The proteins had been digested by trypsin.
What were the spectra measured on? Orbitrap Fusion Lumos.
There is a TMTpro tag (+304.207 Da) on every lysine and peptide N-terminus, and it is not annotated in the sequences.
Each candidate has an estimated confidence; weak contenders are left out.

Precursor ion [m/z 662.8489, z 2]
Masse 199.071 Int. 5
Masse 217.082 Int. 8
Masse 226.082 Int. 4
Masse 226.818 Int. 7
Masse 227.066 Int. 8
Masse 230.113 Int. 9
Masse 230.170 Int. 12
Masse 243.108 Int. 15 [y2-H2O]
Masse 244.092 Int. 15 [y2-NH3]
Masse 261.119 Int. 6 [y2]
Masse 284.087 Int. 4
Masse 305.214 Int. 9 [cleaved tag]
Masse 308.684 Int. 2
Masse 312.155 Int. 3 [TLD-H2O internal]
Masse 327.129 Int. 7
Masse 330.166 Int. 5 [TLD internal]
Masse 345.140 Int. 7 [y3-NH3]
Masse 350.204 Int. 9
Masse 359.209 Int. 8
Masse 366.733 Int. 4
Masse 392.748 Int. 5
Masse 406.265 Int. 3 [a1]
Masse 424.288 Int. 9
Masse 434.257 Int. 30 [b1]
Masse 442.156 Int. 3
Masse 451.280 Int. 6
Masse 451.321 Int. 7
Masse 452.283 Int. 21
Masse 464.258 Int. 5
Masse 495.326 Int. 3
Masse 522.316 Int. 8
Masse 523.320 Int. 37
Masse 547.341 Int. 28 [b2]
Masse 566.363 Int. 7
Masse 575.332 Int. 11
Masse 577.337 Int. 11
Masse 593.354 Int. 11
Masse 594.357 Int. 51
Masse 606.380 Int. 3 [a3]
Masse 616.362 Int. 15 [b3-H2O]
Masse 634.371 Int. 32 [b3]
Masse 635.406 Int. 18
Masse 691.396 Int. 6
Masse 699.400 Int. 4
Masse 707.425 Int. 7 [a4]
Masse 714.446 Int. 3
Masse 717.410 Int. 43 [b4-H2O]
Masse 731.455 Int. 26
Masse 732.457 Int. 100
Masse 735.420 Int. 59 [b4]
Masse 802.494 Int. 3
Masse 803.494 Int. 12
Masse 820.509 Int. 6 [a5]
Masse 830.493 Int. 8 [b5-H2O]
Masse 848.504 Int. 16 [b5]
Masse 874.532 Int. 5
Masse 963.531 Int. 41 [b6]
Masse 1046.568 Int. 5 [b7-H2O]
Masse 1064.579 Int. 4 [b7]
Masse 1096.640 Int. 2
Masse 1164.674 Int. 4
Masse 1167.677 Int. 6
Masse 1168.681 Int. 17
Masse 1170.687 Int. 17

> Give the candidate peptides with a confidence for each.
ELSTLDTQN
Confidence in the match: very high, 99%
Further peaks fit a co-eluting peptide: FAAPPSK/2 at m/z 663.41, with y1 451.32, b2 523.32, b3 594.36, y3 635.41, y4 732.46, y5 803.49, y6 874.53